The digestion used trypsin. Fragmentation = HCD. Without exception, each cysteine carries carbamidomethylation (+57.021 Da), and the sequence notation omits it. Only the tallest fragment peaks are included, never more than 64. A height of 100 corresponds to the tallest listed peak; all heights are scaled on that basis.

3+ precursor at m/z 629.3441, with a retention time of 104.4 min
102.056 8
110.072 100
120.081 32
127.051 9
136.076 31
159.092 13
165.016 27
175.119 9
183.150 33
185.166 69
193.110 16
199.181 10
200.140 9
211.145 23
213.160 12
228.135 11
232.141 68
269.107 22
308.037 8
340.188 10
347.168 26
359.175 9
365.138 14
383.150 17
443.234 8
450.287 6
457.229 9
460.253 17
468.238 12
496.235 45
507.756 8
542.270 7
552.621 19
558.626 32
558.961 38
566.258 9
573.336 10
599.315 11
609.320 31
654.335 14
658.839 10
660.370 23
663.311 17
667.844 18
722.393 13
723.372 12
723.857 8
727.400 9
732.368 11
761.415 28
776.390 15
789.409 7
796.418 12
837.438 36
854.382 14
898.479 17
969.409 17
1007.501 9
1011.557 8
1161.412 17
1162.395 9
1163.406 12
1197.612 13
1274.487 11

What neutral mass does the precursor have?
Applying (m/z − 1.00728) × 3 yields 1885.010 Da.

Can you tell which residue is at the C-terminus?
Arginine, symbol R.

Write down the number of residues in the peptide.
A total of 17 residues.

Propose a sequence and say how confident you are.
LVPLEHGEIHTSLIN[Deamidated]GR
Chance of being right: 99%
Alternative assignments: n/a

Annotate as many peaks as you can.
ion	m/z
Imm-H	110.07
a2	185.17
y2	232.14
y15³⁺ isotope	558.96
y15²⁺	837.44
internal PL-CO	183.15
y15³⁺	558.63
y7	761.42
y3	347.17
y6	660.37
internal PL	211.15
y12²⁺	667.84
internal PLEHGE	663.31
y8	898.48
y4	460.25
b2	213.16
y11²⁺	599.32
y13²⁺	732.37
y5	573.34
y12-H2O²⁺	658.84
internal PLE	340.19
y1	175.12
y13-NH3²⁺	723.86
y9	1011.56
Imm-E	102.06